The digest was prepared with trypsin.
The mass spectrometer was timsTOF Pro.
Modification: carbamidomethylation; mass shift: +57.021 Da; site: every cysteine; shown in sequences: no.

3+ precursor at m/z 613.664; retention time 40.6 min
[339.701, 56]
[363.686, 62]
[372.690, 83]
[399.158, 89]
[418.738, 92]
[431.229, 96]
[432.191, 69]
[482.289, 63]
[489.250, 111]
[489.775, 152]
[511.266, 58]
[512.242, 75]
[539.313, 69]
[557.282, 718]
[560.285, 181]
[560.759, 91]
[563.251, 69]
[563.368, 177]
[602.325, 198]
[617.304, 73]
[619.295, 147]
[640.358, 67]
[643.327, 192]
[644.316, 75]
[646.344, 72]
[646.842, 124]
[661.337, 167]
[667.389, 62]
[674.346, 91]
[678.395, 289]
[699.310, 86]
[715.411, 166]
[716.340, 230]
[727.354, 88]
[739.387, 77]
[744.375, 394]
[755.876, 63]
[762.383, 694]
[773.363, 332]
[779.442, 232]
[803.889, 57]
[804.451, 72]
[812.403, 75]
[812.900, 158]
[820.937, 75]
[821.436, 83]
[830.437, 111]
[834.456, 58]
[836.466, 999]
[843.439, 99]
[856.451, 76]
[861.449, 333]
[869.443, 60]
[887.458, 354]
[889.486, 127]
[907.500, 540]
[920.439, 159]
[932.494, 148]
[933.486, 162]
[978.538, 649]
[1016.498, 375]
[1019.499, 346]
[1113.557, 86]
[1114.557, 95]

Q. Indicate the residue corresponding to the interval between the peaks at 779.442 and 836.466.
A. It works out to 57.024, which fits glycine (G) (residue mass 57.021).

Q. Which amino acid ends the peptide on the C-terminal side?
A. Arginine (R).

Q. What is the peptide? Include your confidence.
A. {"KAGTMATTVAAGTDFLKR": 0.99}

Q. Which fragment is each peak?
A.
* 836.466 = y7
* 762.383 = b8
* 978.538 = y9
* 907.500 = y8
* 744.375 = b8-H2O
* 861.449 = b9
* 678.395 = y5
* 779.442 = y6
* 643.327 = b7-H2O
* 560.285 = b6
* 563.368 = y4
* 661.337 = b7
* 489.775 = y9(2+)
* 932.494 = b10
* 889.486 = y8-H2O
* 489.250 = b5
* 843.439 = b9-H2O
* 431.229 = b9(2+)
* 418.738 = y7(2+)
* 372.690 = b8-H2O(2+)
* 644.316 = b7-NH3
* 539.313 = y10(2+)
* 640.358 = y12(2+)
* 339.701 = y5(2+)
Probable co-eluting peptide: LPEGDLGQEIR/2 at m/z 613.82, with y5 602.325, y6 715.411, y7 830.437, y8 887.458, y9 1016.498, y10 1113.557